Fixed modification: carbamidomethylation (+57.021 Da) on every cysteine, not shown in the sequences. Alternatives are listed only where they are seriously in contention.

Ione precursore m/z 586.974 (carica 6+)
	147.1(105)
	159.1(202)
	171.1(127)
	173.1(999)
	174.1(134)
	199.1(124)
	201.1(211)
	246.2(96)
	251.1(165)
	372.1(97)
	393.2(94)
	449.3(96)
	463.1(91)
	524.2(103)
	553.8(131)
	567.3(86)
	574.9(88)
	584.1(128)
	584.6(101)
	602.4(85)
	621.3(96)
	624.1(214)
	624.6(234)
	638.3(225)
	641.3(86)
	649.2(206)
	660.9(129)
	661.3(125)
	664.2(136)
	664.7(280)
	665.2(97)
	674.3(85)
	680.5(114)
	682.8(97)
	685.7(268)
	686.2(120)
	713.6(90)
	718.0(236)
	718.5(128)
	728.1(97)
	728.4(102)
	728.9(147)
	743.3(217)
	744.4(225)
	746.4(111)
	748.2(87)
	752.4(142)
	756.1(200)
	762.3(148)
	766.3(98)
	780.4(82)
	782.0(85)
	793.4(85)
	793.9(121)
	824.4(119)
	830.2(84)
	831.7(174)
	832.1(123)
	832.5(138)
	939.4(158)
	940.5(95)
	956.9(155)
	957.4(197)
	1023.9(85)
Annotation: [(147.1, "y1"), (246.2, "y2"), (393.2, "y3"), (524.2, "y4"), (638.3, "y5"), (824.4, "y6"), (939.4, "y7"), (201.1, "b2"), (746.4, "b7"), (728.4, "b7-H2O"), (173.1, "a2"), (159.1, "Imm-W"), (940.5, "y7 isotope")]
Peptide call: SIVVIHPDTGRELSPEEAHRAGLIDWNMFVK
Reliability: fairly high
Elemental formula: C157H246N44O46S
Intensity explained: 28%
Bonds covered: 9 of 30
Protein: Periplakin (PPL, O60437)
Location: 1657-1687
Precursor neutral mass: 3515.800 Da
Order not fixed by the main ion series: S1-I2, V3-P7, D8-I24

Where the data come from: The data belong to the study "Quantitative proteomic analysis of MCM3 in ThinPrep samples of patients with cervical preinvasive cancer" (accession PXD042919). Taxonomy: Homo sapiens. Conditions of this sample: material: cervical cytology cells (ThinPrep liquid-based sample); method: Orbitrap Fusion Lumos, DDA. The protein sample was treated with trypsin for digestion. Fragment m/z values are accurate only to about 0.5.